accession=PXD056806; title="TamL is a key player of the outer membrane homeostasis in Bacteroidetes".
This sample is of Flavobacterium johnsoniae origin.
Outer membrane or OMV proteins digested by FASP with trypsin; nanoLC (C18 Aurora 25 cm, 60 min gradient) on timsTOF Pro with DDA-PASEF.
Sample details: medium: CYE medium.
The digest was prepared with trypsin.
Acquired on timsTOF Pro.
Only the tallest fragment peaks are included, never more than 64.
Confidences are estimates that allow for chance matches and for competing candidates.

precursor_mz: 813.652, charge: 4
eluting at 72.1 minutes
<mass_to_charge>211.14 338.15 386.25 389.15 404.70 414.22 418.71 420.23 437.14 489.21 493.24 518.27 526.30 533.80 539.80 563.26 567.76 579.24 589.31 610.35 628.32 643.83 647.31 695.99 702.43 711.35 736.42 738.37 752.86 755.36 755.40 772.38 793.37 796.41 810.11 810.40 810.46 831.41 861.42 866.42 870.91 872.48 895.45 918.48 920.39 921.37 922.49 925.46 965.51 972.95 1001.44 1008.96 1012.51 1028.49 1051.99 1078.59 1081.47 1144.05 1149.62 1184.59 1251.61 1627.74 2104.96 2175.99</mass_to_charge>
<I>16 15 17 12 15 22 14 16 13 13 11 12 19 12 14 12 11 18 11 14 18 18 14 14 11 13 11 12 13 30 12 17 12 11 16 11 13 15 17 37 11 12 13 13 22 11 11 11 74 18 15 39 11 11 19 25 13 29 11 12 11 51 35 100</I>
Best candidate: SKGFAYTPIIASGNNANVLHYIENNQQC[Carbamidomethyl]K
Assignment confidence: probable
Other candidates: none in contention
Calculated mass: 3250.5829 Da
Matched intensity: 22%
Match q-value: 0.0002
Stretches of unproven order: S1-F4, A5-T7, P8-I9, S12-I22, E23-N25, Q26-K29
Marked peaks:
420.23: b(4)
539.80: b(10)++
563.26: y(4)
752.86: b(15)-NH3++
755.36: b(7)
920.39: y(7)
965.51: b(9)
1051.99: y(18)++
1078.59: b(10)
1144.05: y(20)++
1149.62: b(11)